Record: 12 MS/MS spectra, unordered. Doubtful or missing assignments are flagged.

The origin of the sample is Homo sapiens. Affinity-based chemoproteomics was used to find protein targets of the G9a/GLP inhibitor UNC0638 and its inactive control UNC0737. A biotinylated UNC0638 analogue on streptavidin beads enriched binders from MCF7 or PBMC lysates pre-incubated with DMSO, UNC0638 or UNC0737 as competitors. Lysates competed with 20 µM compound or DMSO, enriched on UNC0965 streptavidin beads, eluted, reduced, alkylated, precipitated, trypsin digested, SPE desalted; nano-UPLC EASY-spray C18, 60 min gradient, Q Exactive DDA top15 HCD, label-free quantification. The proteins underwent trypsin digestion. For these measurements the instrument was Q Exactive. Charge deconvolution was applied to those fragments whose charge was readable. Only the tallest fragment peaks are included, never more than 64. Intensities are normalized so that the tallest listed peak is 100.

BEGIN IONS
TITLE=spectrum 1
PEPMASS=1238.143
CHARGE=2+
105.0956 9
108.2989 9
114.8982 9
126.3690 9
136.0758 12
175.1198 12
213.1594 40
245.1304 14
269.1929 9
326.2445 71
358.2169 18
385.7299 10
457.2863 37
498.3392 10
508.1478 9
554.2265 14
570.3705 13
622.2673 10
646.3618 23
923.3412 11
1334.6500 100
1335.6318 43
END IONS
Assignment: VILMLLDNLDPNFQSDQQSKR at M+1 - 0.90
From protein: Histone-lysine N-methyltransferase EHMT2 (EHMT2, Q96KQ7); Precursor neutral mass: 2474.271 Da (M+1 peak); Order taken from the database: V1-I2, L6-D10, P11-D16, Q17-K20
What each peak is: 175.1198 -> y1, 213.1594 -> b2, 245.1304 -> internal LM, 326.2445 -> b3, 358.2169 -> internal ILM, 457.2863 -> b4, 570.3705 -> b5, 646.3618 -> y5, 1334.6500 -> y11

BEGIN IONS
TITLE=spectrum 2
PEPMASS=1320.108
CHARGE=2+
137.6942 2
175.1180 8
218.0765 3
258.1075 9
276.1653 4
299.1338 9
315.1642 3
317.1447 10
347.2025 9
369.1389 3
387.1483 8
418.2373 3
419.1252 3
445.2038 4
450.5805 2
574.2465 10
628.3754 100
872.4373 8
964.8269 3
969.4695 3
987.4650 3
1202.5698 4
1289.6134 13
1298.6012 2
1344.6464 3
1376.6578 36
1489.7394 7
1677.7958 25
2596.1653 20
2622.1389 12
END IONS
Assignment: (carb)-SSVQEEC(cam)VSTISSSKDEDPLAATR - 0.85; something unlisted - 0.15
From protein: tRNA methyltransferase 10 homolog C (TRMT10C, Q7L0Y3); Precursor neutral mass: 2638.201 Da; Order taken from the database: S1-S2, E6-V8, S9-T10, S13-K15, E17-D18, P19-L20
What each peak is: 175.1180 -> y1, 218.0765 -> b2, 258.1075 -> internal QE, 276.1653 -> y2, 299.1338 -> b3-H2O, 315.1642 -> internal SVQ, 317.1447 -> b3, 347.2025 -> y3, 369.1389 -> internal QEE-H2O, 387.1483 -> internal QEE, 418.2373 -> y4, 445.2038 -> b4, 574.2465 -> b5, 628.3754 -> y6, 872.4373 -> y8, 969.4695 -> y9-H2O, 987.4650 -> y9, 1202.5698 -> y22-H2O++, 1289.6134 -> y12, 1376.6578 -> y13, 1489.7394 -> y14, 1677.7958 -> y16

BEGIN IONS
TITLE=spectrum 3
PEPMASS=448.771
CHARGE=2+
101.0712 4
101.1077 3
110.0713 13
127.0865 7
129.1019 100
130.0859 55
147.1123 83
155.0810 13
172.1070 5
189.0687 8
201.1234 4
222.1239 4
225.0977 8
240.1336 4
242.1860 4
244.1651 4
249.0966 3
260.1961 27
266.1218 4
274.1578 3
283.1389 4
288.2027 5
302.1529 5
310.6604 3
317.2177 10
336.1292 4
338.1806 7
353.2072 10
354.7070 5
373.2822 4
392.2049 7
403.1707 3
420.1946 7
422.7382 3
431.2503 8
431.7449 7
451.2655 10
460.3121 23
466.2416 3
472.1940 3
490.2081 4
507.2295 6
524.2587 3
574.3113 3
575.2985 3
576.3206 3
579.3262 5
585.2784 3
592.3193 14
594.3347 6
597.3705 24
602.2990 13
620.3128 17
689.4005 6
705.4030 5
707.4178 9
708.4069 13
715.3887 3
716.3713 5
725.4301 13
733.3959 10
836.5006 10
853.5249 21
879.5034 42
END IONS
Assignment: (carb)-KQHSLLK - 0.90
From protein: Small ribosomal subunit protein uS19 (RPS15, P62841); Precursor neutral mass: 895.527 Da; Order taken from the database: none
What each peak is: 101.0712 -> immonium Q, 101.1077 -> immonium K, 110.0713 -> immonium H, 129.1019 -> y1-H2O, 130.0859 -> y1-NH3, 147.1123 -> y1, 172.1070 -> b1, 201.1234 -> internal SL, 225.0977 -> internal HS, 242.1860 -> y2-H2O, 260.1961 -> y2, 266.1218 -> internal QH, 283.1389 -> b2-NH3, 310.6604 -> b5-NH3++, 338.1806 -> internal HSL, 354.7070 -> y6-NH3++, 373.2822 -> y3, 420.1946 -> b3-NH3, 451.2655 -> internal HSLL, 460.3121 -> y4, 466.2416 -> internal QHSL, 507.2295 -> b4-NH3, 524.2587 -> b4, 597.3705 -> y5, 620.3128 -> b5-NH3, 707.4178 -> y6-H2O, 708.4069 -> y6-NH3, 725.4301 -> y6, 733.3959 -> b6-NH3

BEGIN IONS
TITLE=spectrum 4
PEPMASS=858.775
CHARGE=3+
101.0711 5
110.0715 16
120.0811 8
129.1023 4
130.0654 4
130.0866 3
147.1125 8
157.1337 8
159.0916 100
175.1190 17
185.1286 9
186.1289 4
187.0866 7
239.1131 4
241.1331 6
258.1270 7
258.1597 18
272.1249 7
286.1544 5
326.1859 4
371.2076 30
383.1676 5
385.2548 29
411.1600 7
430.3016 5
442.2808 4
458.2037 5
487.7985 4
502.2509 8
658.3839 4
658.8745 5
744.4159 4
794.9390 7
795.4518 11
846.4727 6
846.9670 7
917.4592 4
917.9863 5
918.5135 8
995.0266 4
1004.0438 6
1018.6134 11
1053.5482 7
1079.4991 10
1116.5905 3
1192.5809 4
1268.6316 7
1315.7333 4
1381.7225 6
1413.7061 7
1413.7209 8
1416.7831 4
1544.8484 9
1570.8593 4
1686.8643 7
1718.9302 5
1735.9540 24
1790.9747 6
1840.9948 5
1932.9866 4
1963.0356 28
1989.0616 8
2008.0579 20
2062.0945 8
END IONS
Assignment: LAWVGDVFTATPAEPRPLTS(ph)PLR - 0.85; LAWVGDVFTATPAEPRPLT(ph)SPLR - 0.10
From protein: Protein PRRC2A (PRRC2A, P48634); Precursor neutral mass: 2573.303 Da; Order taken from the database: L1-A2, V4-D6, T9-T11, P12-E14, P15-S20, P21-L22
What each peak is (first sequence): 120.0811 -> immonium F, 157.1337 -> a2, 159.0916 -> immonium W, 175.1190 -> y1, 185.1286 -> b2, 258.1597 -> internal WV-CO, 272.1249 -> internal VGD, 286.1544 -> internal WV, 371.2076 -> b3, 385.2548 -> y3, 458.2037 -> internal WVGD, 658.3839 -> y12-H3PO4++, 744.4159 -> y14-H3PO4++, 794.9390 -> y15-H3PO4++, 917.4592 -> y16++, 1004.0438 -> y19-H3PO4++, 1018.6134 -> y9-H3PO4, 1116.5905 -> y9, 1315.7333 -> y12-H3PO4, 1413.7209 -> y12, 1416.7831 -> y13-H3PO4, 1686.8643 -> y15, 1735.9540 -> y16-H3PO4, 1932.9866 -> y17

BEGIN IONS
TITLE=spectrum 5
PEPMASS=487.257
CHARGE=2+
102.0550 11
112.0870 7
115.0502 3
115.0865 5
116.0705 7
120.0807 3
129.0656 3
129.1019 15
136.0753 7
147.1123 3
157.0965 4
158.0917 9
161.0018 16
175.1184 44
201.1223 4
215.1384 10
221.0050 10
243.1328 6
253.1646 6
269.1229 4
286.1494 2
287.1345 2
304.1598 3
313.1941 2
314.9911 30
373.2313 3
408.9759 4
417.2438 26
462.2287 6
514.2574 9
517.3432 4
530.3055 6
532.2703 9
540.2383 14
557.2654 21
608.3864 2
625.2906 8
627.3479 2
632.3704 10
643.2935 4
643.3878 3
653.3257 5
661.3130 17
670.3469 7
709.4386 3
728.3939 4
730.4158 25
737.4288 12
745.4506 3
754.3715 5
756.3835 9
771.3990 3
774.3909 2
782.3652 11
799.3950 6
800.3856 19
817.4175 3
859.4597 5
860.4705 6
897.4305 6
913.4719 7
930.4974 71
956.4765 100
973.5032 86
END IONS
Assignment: (carb)-LREDLER - 0.85; something unlisted - 0.15
Precursor neutral mass: 972.499 Da; Order taken from the database: none
What each peak is: 102.0550 -> immonium E, 112.0870 -> immonium R-NH3, 129.1019 -> a1, 157.0965 -> b1, 158.0917 -> y1-NH3, 175.1184 -> y1, 286.1494 -> y2-H2O, 287.1345 -> y2-NH3, 304.1598 -> y2, 313.1941 -> b2, 417.2438 -> y3, 514.2574 -> y4-H2O, 532.2703 -> y4, 540.2383 -> b4-NH3, 557.2654 -> b4, 653.3257 -> b5-NH3, 661.3130 -> y5, 670.3469 -> b5, 771.3990 -> a6, 782.3652 -> b6-NH3, 799.3950 -> b6, 800.3856 -> y6-NH3, 817.4175 -> y6, 973.5032 -> p

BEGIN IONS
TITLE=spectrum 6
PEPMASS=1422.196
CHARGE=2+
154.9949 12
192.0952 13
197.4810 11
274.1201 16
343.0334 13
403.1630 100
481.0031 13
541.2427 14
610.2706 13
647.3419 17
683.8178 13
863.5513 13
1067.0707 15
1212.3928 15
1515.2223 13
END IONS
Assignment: C(cam)LEIYPQQADAMELLLGSYPEFVR at M+1 - 0.60; something unlisted - 0.40
Precursor neutral mass: 2842.377 Da (M+1 peak)
What each peak is: 274.1201 -> b2, 403.1630 -> b3, 647.3419 -> y5

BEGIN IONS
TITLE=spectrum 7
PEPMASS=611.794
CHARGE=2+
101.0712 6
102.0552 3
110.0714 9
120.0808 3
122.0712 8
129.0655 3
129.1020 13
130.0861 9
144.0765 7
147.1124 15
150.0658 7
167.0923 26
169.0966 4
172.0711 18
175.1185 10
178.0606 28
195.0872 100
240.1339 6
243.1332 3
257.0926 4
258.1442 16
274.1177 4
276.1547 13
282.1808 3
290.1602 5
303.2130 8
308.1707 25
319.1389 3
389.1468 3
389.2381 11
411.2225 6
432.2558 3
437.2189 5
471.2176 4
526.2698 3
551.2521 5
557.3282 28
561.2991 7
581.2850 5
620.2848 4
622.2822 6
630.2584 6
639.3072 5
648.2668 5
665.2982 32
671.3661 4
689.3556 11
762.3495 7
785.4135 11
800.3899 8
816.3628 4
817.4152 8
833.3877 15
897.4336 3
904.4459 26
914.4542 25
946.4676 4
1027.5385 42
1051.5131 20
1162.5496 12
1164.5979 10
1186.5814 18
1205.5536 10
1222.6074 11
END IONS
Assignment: (carb)-QFSQQEEKR - 0.85; something unlisted - 0.15
From protein: Serine/threonine-protein kinase 10 (STK10, O94804); Precursor neutral mass: 1221.573 Da; Order taken from the database: none
What each peak is: 101.0712 -> immonium Q, 102.0552 -> immonium E, 120.0808 -> immonium F, 144.0765 -> a1, 172.0711 -> b1, 175.1185 -> y1, 303.2130 -> y2, 319.1389 -> b2, 389.1468 -> b3-NH3, 432.2558 -> y3, 561.2991 -> y4, 689.3556 -> y5, 800.3899 -> y6-NH3, 817.4152 -> y6, 904.4459 -> y7, 1051.5131 -> y8

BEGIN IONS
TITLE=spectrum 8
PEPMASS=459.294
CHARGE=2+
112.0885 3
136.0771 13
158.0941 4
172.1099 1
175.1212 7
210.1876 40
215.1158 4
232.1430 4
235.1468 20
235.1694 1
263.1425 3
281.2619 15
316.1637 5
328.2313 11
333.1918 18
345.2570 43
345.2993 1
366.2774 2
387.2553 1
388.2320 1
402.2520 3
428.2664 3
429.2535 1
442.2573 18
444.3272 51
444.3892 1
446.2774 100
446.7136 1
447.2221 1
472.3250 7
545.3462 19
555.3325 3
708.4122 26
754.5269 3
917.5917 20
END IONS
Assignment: KRSVTIGR at M+1 - 0.90
From protein: Forkhead box protein K2 (FOXK2, Q01167); Precursor neutral mass: 916.573 Da (M+1 peak); Order taken from the database: K1-S3, T5-I6
What each peak is: 112.0885 -> immonium R-NH3, 158.0941 -> y1-NH3, 175.1212 -> y1, 215.1158 -> y2-NH3, 232.1430 -> y2, 428.2664 -> y4-H2O, 429.2535 -> y4-NH3, 446.2774 -> y4, 545.3462 -> y5, 555.3325 -> b5-NH3

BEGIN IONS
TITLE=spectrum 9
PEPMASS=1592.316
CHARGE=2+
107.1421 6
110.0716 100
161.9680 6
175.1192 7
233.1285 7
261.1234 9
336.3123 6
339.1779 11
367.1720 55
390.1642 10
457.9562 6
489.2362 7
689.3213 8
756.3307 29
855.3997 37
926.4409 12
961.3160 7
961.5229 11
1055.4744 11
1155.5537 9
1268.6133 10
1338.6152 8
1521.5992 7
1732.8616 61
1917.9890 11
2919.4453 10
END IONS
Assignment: (carb)-SVHPYEVAEVIALPVEQGNFPYLQWVR - 0.35; something unlisted - 0.65
Precursor neutral mass: 3182.617 Da
What each peak is: 110.0716 -> immonium H, 175.1192 -> y1, 233.1285 -> internal PY-CO, 261.1234 -> internal PY, 339.1779 -> a3, 367.1720 -> b3, 390.1642 -> internal PYE, 489.2362 -> internal PYEV, 756.3307 -> b6, 855.3997 -> b7, 926.4409 -> b8, 961.5229 -> y7, 1055.4744 -> b9, 1732.8616 -> y14

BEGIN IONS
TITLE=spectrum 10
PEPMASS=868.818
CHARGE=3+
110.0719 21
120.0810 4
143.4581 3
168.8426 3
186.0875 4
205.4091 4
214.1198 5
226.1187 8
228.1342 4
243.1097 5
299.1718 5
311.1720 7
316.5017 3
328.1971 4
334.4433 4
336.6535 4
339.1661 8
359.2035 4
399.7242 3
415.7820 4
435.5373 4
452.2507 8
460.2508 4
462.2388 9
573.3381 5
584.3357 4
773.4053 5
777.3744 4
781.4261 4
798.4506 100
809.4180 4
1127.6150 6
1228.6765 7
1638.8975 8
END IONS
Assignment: QGGLLVNFHPSILTCLLPQLTSPR - 0.90
From protein: Cullin-associated NEDD8-dissociated protein 1 (CAND1, Q86VP6); Precursor neutral mass: 2603.432 Da; Order taken from the database: Q1-G2, L4-H9, P10-L13, C15-L17, P18-Q19, S22-R24
What each peak is: 110.0719 -> immonium H, 120.0810 -> immonium F, 186.0875 -> b2, 214.1198 -> internal VN, 226.1187 -> internal PQ, 228.1342 -> internal GGL, 243.1097 -> b3, 339.1661 -> b4-NH3, 359.2035 -> y3, 399.7242 -> y7++, 452.2507 -> b5-NH3, 460.2508 -> y4, 573.3381 -> y5, 781.4261 -> y7-NH3, 798.4506 -> y7, 1127.6150 -> y10, 1228.6765 -> y11, 1638.8975 -> y15

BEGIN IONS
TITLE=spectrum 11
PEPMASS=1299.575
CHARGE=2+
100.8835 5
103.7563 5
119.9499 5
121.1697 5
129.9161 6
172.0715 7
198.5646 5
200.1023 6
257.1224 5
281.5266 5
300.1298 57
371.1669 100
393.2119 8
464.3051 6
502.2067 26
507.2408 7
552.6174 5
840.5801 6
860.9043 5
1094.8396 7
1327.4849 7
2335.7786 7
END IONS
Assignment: (carb)-GAQAMQFGQPLVFDM(ox)AYENYMK - 0.25; (carb)-GAQAMQFGQPLVFDMAYENYM(ox)K - 0.15; something unlisted - 0.60
Precursor neutral mass: 2597.135 Da
What each peak is (first sequence): 172.0715 -> b2, 200.1023 -> internal AQ, 300.1298 -> b3, 371.1669 -> b4, 502.2067 -> b5

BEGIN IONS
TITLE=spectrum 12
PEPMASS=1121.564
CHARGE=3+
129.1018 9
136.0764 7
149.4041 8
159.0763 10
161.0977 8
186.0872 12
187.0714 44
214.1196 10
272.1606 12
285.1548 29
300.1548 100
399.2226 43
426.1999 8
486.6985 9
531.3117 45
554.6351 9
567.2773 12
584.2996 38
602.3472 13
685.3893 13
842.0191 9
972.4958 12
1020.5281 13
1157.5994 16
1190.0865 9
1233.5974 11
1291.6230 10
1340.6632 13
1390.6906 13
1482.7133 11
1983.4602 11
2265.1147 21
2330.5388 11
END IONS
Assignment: DALVNAVVDSLSAYGSTVSN(deam)LQHSALM(ox)APSSLK - 0.40; DALVNAVVDSLSAYGSTVSNLQ(deam)HSALM(ox)APSSLK - 0.05; something unlisted - 0.55
Precursor neutral mass: 3361.670 Da
What each peak is (first sequence): 129.1018 -> y1-H2O, 136.0764 -> immonium Y, 159.0763 -> a2, 186.0872 -> internal NA, 187.0714 -> b2, 214.1196 -> internal VN, 272.1606 -> a3, 285.1548 -> internal VNA, 300.1548 -> b3, 399.2226 -> b4, 531.3117 -> y5, 567.2773 -> b6-NH3, 584.2996 -> b6, 602.3472 -> y6, 685.3893 -> y7-CH4SO, 1020.5281 -> y10, 1157.5994 -> y11, 1190.0865 -> y23++, 1233.5974 -> y24++, 1340.6632 -> y26++, 1482.7133 -> y29++